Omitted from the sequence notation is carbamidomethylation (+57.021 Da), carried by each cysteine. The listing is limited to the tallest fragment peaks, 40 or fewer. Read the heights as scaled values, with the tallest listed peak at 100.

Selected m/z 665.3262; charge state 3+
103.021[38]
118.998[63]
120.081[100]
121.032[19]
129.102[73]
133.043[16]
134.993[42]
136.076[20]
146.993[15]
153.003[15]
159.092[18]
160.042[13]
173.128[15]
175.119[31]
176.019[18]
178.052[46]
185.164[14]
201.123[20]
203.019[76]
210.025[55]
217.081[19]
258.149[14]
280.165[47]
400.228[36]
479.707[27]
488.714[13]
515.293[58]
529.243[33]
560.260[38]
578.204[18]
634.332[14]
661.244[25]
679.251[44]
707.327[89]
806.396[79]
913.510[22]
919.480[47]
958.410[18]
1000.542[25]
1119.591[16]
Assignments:
120.081 imm. F
707.327 y6
806.396 y7
919.480 y8
679.251 b6
560.260 y5
400.228 y4
175.119 y1
661.244 b6-H2O
201.123 VT internal
958.410 b9-H2O
578.204 b5
133.043 a1
1119.591 y10
173.128 VT-CO internal
Top candidate: CCSAVTPVTVLVFCGPAR
Estimated probability: 0.99
Modified residues: only the fixed ones | Elemental formula: C85H140N24O25S3 | Calculated mass: 1992.9584 Da | Mass error: -0.8 ppm | Bond coverage: 9 of 17 | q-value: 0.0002 | Source protein: 3'-5' RNA helicase YTHDC2 (Ythdc2, B2RR83) | Measured neutral mass: 1992.957 Da | Order taken from the database: C1-V5, P7-V8, T9-V10, G15-A17

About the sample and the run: Organism of origin: Mus musculus. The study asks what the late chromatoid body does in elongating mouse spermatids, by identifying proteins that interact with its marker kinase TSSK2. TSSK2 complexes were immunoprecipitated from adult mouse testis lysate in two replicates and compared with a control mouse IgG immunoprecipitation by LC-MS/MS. Testis lysate in 1% Triton X-100; co-IP with anti-TSSK2 or mouse IgG on Protein G Dynabeads; on-bead digestion; nano-LC C18 40 min gradient; Q Exactive HF DDA top-10 HCD; Mascot/Proteome Discoverer search. Recorded for this sample: strain: C57BL/6; material: testis lysate; treatment: anti-TSSK2 immunoprecipitation; extract: co-immunoprecipitation on Protein G beads. The peptides result from digestion with trypsin. Fragment spectra were generated by HCD and measured on Q Exactive HF.